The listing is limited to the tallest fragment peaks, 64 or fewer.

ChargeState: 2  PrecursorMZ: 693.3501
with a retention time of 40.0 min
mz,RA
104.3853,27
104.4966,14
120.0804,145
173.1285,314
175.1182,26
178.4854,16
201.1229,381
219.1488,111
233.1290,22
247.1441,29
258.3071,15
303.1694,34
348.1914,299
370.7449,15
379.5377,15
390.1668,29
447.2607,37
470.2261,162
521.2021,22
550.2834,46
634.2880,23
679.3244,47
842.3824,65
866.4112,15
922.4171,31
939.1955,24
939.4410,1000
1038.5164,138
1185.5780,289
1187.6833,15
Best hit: TVFVPYEMLMR, probability 0.99
Molecular formula: C64H100N14O16S2
Matched intensity: 94%
Species: Eubacterium maltosivorans
Neutral mass: 1384.686 Da
Order not shown by the fragments: T1-V2, M8-M10
What each peak is: 175.1182 -> y1; 550.2834 -> y4; 679.3244 -> y5; 842.3824 -> y6; 939.4410 -> y7; 470.2261 -> y7++; 1038.5164 -> y8; 1185.5780 -> y9; 201.1229 -> b2; 348.1914 -> b3; 447.2607 -> b4; 922.4171 -> y7-NH3; 173.1285 -> a2; 219.1488 -> VF-CO internal; 247.1441 -> VF internal; 390.1668 -> PYE internal; 521.2021 -> PYEM internal; 634.2880 -> PYEML internal; 120.0804 -> imm. F

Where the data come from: Sampled organism(s): Eubacterium maltosivorans. Sample details: material: cells; medium: basal medium with 2.5 g/L peptone and 2.5 g/L yeast extract; treatment: carnitine; dose: 20 mM; time: late exponential phase. The proteins underwent trypsin digestion. Run on Orbitrap Exploris 480, fragmented with HCD.